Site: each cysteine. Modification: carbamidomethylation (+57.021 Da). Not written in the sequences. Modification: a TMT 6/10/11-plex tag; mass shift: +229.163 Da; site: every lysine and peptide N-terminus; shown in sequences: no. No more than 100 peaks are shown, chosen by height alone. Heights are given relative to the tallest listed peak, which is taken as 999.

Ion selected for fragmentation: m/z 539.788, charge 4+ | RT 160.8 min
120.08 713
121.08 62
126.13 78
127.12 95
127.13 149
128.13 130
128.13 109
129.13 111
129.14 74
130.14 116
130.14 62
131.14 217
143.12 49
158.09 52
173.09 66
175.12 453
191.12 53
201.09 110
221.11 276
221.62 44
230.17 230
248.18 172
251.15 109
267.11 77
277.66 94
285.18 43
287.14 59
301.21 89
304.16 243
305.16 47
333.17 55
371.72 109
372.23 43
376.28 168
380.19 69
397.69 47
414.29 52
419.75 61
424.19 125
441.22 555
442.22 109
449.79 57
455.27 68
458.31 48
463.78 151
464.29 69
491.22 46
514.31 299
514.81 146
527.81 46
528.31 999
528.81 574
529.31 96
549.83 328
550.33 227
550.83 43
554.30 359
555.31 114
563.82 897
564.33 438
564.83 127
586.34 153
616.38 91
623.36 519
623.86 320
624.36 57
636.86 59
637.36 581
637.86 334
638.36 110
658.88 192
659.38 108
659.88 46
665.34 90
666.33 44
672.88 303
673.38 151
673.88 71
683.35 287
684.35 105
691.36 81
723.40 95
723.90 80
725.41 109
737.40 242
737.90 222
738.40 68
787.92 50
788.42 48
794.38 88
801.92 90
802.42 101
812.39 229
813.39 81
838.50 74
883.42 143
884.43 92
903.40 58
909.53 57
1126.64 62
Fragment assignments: 120.08 = Imm-F; 121.08 = Imm-F M+1; 126.13 = reporter ion; 127.12 = reporter ion; 127.13 = reporter ion; 128.13 = reporter ion; 128.13 = reporter ion; 129.13 = reporter ion; 129.14 = reporter ion; 130.14 = reporter ion; 130.14 = reporter ion; 131.14 = reporter ion; 158.09 = y1-NH3; 173.09 = int(AE-CO); 175.12 = y1; 201.09 = int(AE); 221.11 = y3++; 221.62 = y3++ M+1; 230.17 = whole tag; 251.15 = int(LH); 267.11 = int(HE); 277.66 = y4++; 287.14 = y2-NH3; 301.21 = b1; 304.16 = y2; 305.16 = y2 M+1; 333.17 = y5-H2O++; 371.72 = b5++; 372.23 = b5++ M+1; 380.19 = int(ELH); 397.69 = y6-H2O++; 414.29 = b2; 419.75 = b6-NH3++; 424.19 = y3-NH3; 441.22 = y3; 442.22 = y3 M+1; 455.27 = b7-NH3++; 463.78 = b7++; 464.29 = b7++ M+1; 528.31 = b8++; 528.81 = b8++ M+1; 529.31 = b8++ M+2; 554.30 = y4; 555.31 = y4 M+1; 563.82 = b9++; 564.33 = b9++ M+1; 564.83 = b9++ M+2; 586.34 = b4; 637.36 = b10++; 637.86 = b10++ M+1; 638.36 = b10++ M+2; 665.34 = y5-H2O; 672.88 = b11++; 673.38 = b11++ M+1; 673.88 = b11++ M+2; 683.35 = y5; 684.35 = y5 M+1; 725.41 = b5-NH3; 737.40 = b12++; 737.90 = b12++ M+1; 738.40 = b12++ M+2; 794.38 = y6-H2O; 801.92 = b13++; 802.42 = b13++ M+1; 812.39 = y6; 813.39 = y6 M+1; 838.50 = b6-NH3; 883.42 = y7; 884.43 = y7 M+1; 909.53 = b7-NH3; 1126.64 = b9
Shortlist:
#1 ALGDRLAEAFAEELHER (99%)
Modified residues: only the fixed ones
Elemental formula: C91[13C]4H151N26[15N]O30
Calculated monoisotopic mass: 2155.1225 Da
Bond coverage: 14 of 16
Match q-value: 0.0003
Protein match: Methionine synthase (MTR, Q99707)
Precursor neutral mass: 2155.123 Da
Residues the ladder does not order: G3-D4, L6-A7

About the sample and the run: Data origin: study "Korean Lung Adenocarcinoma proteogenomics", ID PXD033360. The sample under study is from Homo sapiens. Recorded for this sample: material: lung tissue; clinical group: never-smoker lung adenocarcinoma without EGFR or ALK alteration; extract: tryptic peptides, high-pH reversed-phase fraction, global proteome; fraction: 8. Digest: trypsin. Mass spectrometer Q Exactive, fragmentation HCD.